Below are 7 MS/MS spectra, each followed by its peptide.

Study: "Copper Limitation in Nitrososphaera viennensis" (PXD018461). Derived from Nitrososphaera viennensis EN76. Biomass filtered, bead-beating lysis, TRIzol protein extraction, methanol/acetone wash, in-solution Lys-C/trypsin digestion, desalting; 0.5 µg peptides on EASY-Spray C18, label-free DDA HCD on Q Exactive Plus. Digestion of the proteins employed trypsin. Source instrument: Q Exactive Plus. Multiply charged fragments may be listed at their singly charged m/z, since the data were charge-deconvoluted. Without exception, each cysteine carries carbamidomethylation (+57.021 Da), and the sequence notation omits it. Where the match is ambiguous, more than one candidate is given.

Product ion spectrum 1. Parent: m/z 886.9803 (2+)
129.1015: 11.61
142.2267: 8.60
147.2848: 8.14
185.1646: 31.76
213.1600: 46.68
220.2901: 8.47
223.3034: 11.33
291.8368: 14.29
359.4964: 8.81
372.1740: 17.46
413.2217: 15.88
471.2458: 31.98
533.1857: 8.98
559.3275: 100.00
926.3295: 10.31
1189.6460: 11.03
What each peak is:
mz,ion
559.3275,y5
1189.6460,y11
213.1600,b2 +VI
471.2458,b4 +EE
129.1015,y1-H2O
185.1646,a2
372.1740,internal-IEE
413.2217,internal-PIMA
Top candidate: VIEEIMDAVTIPIMAK
Est. probability: 90%
Mass error: -0.2 ppm
Cleavages seen: 4 of 15
Precursor neutral mass: 1771.946 Da
Residues the ladder does not order: V1-I2, M6-I11, P12-K16

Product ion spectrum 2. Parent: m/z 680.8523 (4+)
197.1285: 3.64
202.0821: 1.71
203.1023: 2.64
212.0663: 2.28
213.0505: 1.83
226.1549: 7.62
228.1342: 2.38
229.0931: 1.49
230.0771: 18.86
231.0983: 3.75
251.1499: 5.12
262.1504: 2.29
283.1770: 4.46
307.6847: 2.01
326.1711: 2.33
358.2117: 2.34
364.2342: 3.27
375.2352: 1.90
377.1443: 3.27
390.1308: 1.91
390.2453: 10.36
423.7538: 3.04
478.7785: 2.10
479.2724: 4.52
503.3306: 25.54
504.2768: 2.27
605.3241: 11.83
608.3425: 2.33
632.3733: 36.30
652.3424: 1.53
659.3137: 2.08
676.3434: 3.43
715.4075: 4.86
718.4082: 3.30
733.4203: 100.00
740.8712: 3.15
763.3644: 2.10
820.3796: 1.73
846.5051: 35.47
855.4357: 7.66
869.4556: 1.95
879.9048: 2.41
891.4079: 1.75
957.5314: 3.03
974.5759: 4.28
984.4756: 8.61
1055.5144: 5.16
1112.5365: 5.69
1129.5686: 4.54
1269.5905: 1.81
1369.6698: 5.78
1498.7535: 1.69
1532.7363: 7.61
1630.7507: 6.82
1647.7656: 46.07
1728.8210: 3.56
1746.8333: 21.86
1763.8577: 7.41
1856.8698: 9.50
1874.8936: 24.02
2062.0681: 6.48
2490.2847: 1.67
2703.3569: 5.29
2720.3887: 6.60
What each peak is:
mz,ion
390.2453,y3 +SRK
503.3306,y4 +I
632.3733,y5 +E
733.4203,y6 +T
846.5051,y7 +I
423.7538,y7++
2062.0681,y18
230.0771,b2 +DN
377.1443,b3 +F
659.3137,b6 +GPK
855.4357,b8 +PV
984.4756,b9 +E
1055.5144,b10 +A
1112.5365,b11 +G
1369.6698,b13 +KE
1532.7363,b14 +Y
1647.7656,b15 +D
1746.8333,b16 +V
1874.8936,b17 +Q
307.6847,y5-H2O++
715.4075,y6-H2O
358.2117,y6-H2O++
957.5314,y8-NH3
478.7785,y8-H2O++
479.2724,y8-NH3++
212.0663,b2-H2O
213.0505,b2-NH3
1630.7507,b15-NH3
1728.8210,b16-H2O
1856.8698,b17-H2O
202.0821,a2
676.3434,prec-H2O++++
2720.3887,prec
197.1285,internal-PV
203.1023,internal-TE-CO
226.1549,internal-PK
228.1342,internal-VQ
231.0983,internal-TE
283.1770,internal-GPK
326.1711,internal-PVE
Top candidate: DNFGPKPVEAGKEYDVQITEISRK
Est. probability: 99%
Mass error: -0.6 ppm
Cleavages seen: 16 of 23
Precursor neutral mass: 2719.380 Da
Residues the ladder does not order: D1-N2, G4-K6, P7-V8, K12-E13, S22-K24

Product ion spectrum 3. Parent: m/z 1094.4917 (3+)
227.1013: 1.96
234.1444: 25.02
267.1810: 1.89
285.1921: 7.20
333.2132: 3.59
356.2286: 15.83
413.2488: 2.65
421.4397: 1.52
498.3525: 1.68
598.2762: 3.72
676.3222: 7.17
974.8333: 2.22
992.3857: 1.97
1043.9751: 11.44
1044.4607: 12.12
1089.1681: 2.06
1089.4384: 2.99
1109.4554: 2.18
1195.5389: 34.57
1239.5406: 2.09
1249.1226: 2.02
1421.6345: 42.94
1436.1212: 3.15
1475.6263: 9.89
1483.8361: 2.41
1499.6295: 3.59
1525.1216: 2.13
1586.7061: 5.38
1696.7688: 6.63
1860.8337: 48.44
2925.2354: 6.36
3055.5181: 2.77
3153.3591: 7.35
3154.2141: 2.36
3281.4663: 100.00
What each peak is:
mz,ion
234.1444,y2 +SK
333.2132,y3 +V
676.3222,y6 +NND
1195.5389,y10
598.2762,y10++
1421.6345,y12 +PE
1696.7688,y15 +AGF
3153.3591,y29
285.1921,b3 +KGV
356.2286,b4 +A
413.2488,b5 +G
1860.8337,b18
1043.9751,b20++ +PE
1239.5406,b23++ +PYM
267.1810,b3-H2O
3281.4663,prec
227.1013,internal-PE
Top candidate: KGVAGGYGCFESRTDAGFPEPYMQNNDVSK
Est. probability: 90%
Mass error: -0.6 ppm
Cleavages seen: 11 of 29
Precursor neutral mass: 3280.453 Da
Residues the ladder does not order: G2-V3, G6-D15, A16-F18, P19-E20, P21-M23, N25-D27, S29-K30

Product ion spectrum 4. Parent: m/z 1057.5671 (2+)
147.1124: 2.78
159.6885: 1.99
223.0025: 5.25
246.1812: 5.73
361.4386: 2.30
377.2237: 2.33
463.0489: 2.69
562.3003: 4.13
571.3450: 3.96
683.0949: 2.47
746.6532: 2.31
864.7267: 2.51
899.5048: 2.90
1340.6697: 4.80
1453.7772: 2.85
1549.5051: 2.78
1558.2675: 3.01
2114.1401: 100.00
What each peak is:
mz,ion
147.1124,y1 +K
246.1812,y2 +V
377.2237,y3 +M
562.3003,y5 +NA
571.3450,b6
899.5048,b9 +RGD
1340.6697,b14
1453.7772,b15 +L
2114.1401,prec
Top candidate: TTAAIIRGDGTGPELVNAMVK
Est. probability: 90%
Mass error: -0.2 ppm
Cleavages seen: 8 of 20
Precursor neutral mass: 2113.120 Da
Residues the ladder does not order: T1-I6, R7-D9, G10-E14, N17-A18

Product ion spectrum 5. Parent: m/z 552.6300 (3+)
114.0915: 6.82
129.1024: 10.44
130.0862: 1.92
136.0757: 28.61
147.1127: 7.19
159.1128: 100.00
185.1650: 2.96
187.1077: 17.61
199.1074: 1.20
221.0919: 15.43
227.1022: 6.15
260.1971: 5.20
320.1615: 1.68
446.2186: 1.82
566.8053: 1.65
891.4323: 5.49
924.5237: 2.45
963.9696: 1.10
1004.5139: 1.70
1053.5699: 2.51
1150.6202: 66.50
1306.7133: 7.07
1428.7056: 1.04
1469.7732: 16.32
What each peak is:
mz,ion
147.1127,y1 +K
260.1971,y2 +I
924.5237,y7
1053.5699,y8 +E
1150.6202,y9 +P
1306.7133,y11 +GV
1469.7732,y12 +Y
187.1077,b2 +SV
129.1024,y1-H2O
130.0862,y1-NH3
566.8053,y9-H2O++
159.1128,a2
199.1074,internal-PE-CO
221.0919,internal-YG
227.1022,internal-PE
320.1615,internal-VYG
136.0757,immonium Y
Top candidate: SVYGVPELHREEIK
Est. probability: 99%
Mass error: +0.2 ppm
Cleavages seen: 7 of 13
Precursor neutral mass: 1654.868 Da
Residues the ladder does not order: S1-V2, G4-V5, L8-E12

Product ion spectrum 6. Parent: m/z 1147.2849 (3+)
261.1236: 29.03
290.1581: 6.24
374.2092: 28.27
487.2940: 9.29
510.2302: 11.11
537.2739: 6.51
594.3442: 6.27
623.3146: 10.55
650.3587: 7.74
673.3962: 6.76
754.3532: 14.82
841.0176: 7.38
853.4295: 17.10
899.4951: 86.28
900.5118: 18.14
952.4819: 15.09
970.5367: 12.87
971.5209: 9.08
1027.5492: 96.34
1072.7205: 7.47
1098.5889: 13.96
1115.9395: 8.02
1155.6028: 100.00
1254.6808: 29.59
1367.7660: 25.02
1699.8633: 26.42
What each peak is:
mz,ion
673.3962,y6
899.4951,y8 +PE
970.5367,y9 +A
1027.5492,y10 +G
1098.5889,y11 +A
1155.6028,y12 +G
1254.6808,y13 +V
1367.7660,y14 +L
510.2302,b5
623.3146,b6 +I
754.3532,b7 +M
853.4295,b8 +V
952.4819,b9 +V
1699.8633,b15
261.1236,internal-YP
374.2092,internal-PYI
487.2940,internal-PYIL
537.2739,internal-YPYI
Top candidate: SVHDAIMVVKDVLEYPYILVGAGAPEGLLSQR
Est. probability: 90%
Mass error: +3.1 ppm
Cleavages seen: 14 of 31
Precursor neutral mass: 3438.833 Da
Residues the ladder does not order: S1-A5, K10-Y15, P16-I18, P25-E26, G27-R32

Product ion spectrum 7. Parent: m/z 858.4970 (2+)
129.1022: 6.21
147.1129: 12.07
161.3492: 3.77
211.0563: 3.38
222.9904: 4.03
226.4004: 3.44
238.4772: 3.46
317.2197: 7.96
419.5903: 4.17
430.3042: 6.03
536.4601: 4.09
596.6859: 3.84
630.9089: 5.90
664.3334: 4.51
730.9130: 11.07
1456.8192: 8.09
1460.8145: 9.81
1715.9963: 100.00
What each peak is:
mz,ion
147.1129,y1 +K
317.2197,y3 +GL
430.3042,y4 +L
1460.8145,y13
730.9130,y13++
1456.8192,b14
129.1022,y1-H2O
1715.9963,prec
Top candidate: AALPAFDRIMSILGLK
Est. probability: 90%
Mass error: -0.6 ppm
Cleavages seen: 5 of 15
Precursor neutral mass: 1714.979 Da
Residues the ladder does not order: A1-L3, P4-I12